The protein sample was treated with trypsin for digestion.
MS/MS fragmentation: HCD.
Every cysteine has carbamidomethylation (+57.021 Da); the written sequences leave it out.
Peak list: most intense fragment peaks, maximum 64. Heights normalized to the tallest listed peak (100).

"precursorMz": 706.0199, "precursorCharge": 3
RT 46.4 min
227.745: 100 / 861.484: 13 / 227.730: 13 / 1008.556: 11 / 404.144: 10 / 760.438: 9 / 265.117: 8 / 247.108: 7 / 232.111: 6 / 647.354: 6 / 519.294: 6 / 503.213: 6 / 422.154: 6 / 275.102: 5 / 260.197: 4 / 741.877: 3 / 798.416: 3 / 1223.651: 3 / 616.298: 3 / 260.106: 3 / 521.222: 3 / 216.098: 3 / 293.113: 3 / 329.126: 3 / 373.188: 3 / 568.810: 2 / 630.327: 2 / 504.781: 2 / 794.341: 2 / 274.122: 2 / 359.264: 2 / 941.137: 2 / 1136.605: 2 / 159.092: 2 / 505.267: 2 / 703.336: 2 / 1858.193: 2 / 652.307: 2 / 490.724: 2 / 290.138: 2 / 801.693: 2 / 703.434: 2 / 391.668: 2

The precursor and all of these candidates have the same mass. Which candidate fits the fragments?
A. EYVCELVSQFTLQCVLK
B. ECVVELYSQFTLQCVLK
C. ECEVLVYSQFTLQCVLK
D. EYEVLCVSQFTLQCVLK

The answer is D.

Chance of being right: 99%
Ion assignments: 216.098: internal SQ; 232.111: internal CV-CO; 260.106: internal CV; 260.197: y(2); 265.117: a(2); 274.122: internal LC; 275.102: b(2)-H2O; 293.113: b(2); 359.264: y(3); 373.188: internal VLC; 404.144: b(3)-H2O; 422.154: b(3); 503.213: b(4)-H2O; 504.781: y(8)++; 505.267: internal YEVL; 519.294: y(4); 521.222: b(4); 568.810: y(9)++; 616.298: b(5)-H2O; 630.327: y(5)-NH3; 647.354: y(5); 741.877: y(12)++; 760.438: y(6); 794.341: b(6); 798.416: y(13)++; 861.484: y(7); 1008.556: y(8); 1136.605: y(9); 1223.651: y(10)